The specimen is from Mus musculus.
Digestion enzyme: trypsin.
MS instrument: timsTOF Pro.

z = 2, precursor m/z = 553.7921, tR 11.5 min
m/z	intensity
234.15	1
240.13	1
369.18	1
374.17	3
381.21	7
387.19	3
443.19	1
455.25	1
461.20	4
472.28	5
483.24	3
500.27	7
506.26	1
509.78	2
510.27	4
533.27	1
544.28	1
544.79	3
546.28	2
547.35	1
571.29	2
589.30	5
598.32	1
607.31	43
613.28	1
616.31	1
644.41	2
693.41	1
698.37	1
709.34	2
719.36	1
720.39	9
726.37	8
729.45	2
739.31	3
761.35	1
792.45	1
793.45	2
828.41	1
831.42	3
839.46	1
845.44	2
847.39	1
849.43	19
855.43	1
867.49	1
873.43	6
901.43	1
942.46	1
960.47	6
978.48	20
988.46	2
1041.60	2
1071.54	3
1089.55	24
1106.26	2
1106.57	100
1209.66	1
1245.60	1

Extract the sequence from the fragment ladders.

With m/z 553.7921 and charge 2+, the precursor has a neutral mass of 1105.570 Da.

y series, reading in from the C-terminus, initial value water plus a proton (19.018):
y2 234.15: +215.13 = a gap that may be K + S (this step gives no order)
y3 381.21: +147.06 = F
y5 607.31: +226.10 = a gap that may be E + P (this step gives no order)
y6 720.39: +113.08 = L/I
y7 849.43: +129.04 = E
y8 978.48: +129.05 = E
From the end of the y ladder to the whole peptide (MH+): 128.10 = K

b series, read from the N-terminus, starting from a proton (1.007):
b(n) 387.19: +386.18 = a stretch of undetermined residues
b(n) 500.27: +113.08 = L/I
b(n) 726.37: +226.10 = a gap that may be E + P (this step gives no order)
b(n) 873.43: +147.06 = F
b(n) 960.47: +87.04 = S
MH+ less water exceeds the last b ion by 128.10, corresponding to K

What the steps support is KEEL<226.10>FSK; they leave the rest open. Leu and Ile weigh the same, so both are written L.

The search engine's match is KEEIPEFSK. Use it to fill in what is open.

226.10 = PE (calculated 226.095)
Peptide mass: 1105.566 Da (calculated).

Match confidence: secure, 99%
Ion assignments:
234.15,y(2)
240.13,b(2)-H2O
369.18,b(3)-H2O
374.17,int(PEF)
381.21,y(3)
387.19,b(3)
461.20,int(PEFS)
472.28,a(4)
483.24,b(4)-NH3
500.27,b(4)
544.79,precursor-H2O++
589.30,y(5)-H2O
607.31,y(5)
698.37,a(6)
709.34,b(6)-NH3
720.39,y(6)
726.37,b(6)
831.42,y(7)-H2O
845.44,a(7)
849.43,y(7)
855.43,b(7)-H2O
873.43,b(7)
942.46,b(8)-H2O
960.47,b(8)
978.48,y(8)
1106.57,precursor